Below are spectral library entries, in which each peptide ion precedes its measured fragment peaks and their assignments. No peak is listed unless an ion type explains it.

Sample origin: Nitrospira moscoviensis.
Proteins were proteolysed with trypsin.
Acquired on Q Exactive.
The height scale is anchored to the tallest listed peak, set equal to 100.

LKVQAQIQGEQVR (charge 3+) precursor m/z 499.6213
(112.087 10) (R-17 immonium)
(158.092 14) (y1-17)
(175.118 85) (y1)
(242.186 9) (b2)
(274.186 12) (y2)
(315.128 13) (internal-QGE)
(334.707 9) (b6^2)
(349.680 12) (y6-18^2)
(402.244 16) (y3)
(531.281 7) (y4)
(588.308 100) (y5)
(651.379 13) (b6-17)
(668.407 22) (b6)
(698.354 9) (y6-18)
(699.340 36) (y6-17)
(716.366 47) (y6)
(829.447 17) (y7)
Reliability: confident, 99%